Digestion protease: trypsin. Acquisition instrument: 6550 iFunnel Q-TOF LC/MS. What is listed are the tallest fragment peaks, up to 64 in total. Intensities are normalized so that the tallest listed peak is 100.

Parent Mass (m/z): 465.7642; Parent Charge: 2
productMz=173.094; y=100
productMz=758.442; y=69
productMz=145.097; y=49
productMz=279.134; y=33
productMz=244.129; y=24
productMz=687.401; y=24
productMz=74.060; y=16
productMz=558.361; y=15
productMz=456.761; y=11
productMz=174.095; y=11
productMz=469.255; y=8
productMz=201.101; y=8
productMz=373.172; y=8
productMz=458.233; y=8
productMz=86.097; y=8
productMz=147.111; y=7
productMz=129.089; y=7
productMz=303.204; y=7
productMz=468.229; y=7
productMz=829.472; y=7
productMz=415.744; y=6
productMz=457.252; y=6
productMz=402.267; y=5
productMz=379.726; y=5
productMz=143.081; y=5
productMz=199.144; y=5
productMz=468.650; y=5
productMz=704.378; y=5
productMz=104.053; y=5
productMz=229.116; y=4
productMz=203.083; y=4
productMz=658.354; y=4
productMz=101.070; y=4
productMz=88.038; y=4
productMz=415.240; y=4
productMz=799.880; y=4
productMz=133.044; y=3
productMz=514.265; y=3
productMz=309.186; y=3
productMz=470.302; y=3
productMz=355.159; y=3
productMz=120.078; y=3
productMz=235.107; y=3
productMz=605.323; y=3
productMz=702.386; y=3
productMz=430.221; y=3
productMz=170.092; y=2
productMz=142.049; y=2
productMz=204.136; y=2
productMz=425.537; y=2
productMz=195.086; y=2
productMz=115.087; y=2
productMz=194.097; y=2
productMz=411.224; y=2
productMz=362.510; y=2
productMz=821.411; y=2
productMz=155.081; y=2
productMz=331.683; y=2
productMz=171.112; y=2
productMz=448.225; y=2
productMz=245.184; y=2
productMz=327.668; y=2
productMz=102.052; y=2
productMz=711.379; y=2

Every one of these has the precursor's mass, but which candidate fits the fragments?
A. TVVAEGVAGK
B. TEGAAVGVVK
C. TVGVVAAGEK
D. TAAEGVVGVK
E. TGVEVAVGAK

D; TAAEGVVGVK.

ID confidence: 0.99
Explained peaks:
74.06 a1
115.09 int. AA-28
143.08 int. AA
145.10 a2
147.11 y1
155.08 b2-18
173.09 b2
199.14 int. VV
244.13 b3
303.20 y3
355.16 b4-18
373.17 b4
379.73 y8^2+
402.27 y4
415.24 y9^2+
456.76 parent-18^2+
457.25 parent-17^2+
558.36 y6
687.40 y7
758.44 y8
829.47 y9